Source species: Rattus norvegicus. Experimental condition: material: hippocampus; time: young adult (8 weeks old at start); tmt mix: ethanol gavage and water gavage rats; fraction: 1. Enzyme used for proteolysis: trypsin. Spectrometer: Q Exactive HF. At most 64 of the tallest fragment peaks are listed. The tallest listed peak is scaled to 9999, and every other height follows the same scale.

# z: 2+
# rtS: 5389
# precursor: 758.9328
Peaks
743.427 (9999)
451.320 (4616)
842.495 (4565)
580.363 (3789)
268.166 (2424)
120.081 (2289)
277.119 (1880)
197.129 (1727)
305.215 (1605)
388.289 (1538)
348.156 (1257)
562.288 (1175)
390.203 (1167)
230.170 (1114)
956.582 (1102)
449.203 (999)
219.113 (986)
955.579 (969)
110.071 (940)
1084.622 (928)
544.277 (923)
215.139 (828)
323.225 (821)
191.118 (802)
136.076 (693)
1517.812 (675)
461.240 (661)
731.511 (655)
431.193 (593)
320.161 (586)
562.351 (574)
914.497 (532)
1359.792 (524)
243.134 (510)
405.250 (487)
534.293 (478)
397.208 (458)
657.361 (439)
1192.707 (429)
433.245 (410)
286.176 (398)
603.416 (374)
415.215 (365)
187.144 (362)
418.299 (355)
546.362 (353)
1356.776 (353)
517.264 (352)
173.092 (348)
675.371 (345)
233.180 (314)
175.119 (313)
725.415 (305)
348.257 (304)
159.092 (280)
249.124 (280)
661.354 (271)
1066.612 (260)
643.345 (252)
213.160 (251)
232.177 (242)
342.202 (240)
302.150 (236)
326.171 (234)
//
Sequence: LTAFELVYEK(tmtpro), almost certain, 99%
Modifications: a TMTpro tag on K10 | Theoretical neutral mass: 1515.8509 Da | Matched intensity: 80% | Bonds covered: 8 of 9 | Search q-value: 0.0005 | Neutral mass: 1515.851 Da | Order not shown by the fragments: L1-T2
Interpreted peaks:
120.081  imm F
136.076  imm Y
173.092  TA internal
187.144  a2
191.118  AF-CO internal
197.129  b2-H2O
213.160  LV internal
215.139  b2
219.113  AF internal
243.134  EL internal
249.124  FE-CO internal
268.166  b3-H2O
277.119  FE internal
286.176  b3
302.150  TAF-H2O internal
305.215  whole tag
320.161  TAF internal
342.202  ELV internal
348.156  AFE internal
390.203  FEL internal
405.250  a4
433.245  b4
449.203  TAFE internal
451.320  y1
461.240  AFEL internal
534.293  a5
544.277  b5-H2O
562.288  b5
562.351  y2-H2O
580.363  y2
657.361  b6-H2O
675.371  b6
725.415  y3-H2O
743.427  y3
842.495  y4
955.579  y5
956.582  y5 isotope
1066.612  y6-H2O
1084.622  y6